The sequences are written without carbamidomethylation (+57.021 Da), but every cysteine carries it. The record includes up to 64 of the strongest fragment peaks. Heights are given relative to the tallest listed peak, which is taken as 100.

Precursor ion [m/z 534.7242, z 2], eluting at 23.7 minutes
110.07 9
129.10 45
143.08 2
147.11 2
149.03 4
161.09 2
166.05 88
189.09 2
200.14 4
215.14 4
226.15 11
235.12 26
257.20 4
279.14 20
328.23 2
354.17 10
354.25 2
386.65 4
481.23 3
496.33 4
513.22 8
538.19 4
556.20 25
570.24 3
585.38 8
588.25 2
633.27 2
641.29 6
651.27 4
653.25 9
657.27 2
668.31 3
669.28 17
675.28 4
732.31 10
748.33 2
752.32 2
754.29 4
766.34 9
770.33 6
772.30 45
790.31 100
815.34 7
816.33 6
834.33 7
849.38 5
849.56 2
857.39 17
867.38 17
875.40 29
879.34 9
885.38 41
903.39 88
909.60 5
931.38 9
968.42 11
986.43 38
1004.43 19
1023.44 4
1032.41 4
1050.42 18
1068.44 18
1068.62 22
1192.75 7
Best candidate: HPHTDSDLM(ox) - 0.99
PTMs: oxidation on M9; Calculated mass: 1067.4342 Da; Precursor error: -0.3 ppm; Matched intensity: 60%; Cleavages seen: 6 of 8; Protein: Lymphoid enhancer-binding factor 1 (LEF1, Q9UJU2); Location: 272-280; Organism: Homo sapiens; Order not shown by the fragments: H3-D5
Labelled peaks:
166.05	y(1)+
279.14	y(2)+
834.33	y(7)+
931.38	y(8)+
235.12	b(2)+
588.25	b(5)+
675.28	b(6)+
790.31	b(7)+
903.39	b(8)+
215.14	y(2)-CH4SO+
633.27	y(6)-CH4SO+
770.33	y(7)-CH4SO+
867.38	y(8)-CH4SO+
354.17	b(3)-H2O+
570.24	b(5)-H2O+
657.27	b(6)-H2O+
772.30	b(7)-H2O+
386.65	b(7)-H2O++
885.38	b(8)-H2O+
875.40	a(8)+
1068.44	precursor+
653.25	int. PHTDSD
110.07	immonium H

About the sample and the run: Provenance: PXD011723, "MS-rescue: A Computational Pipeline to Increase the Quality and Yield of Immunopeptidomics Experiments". The biological source of the sample is Homo sapiens. Sample conditions: strain: Jurkat; material: cells; health: T-cell acute lymphoblastic leukemia; treatment: lysis with sodium deoxycholate; dose: 0.25% (w/v); extract: HLA class I immunoprecipitation (W6/32); fraction: pooled odd fractions. The samples were not digested with a protease. Spectra from Orbitrap Fusion Lumos.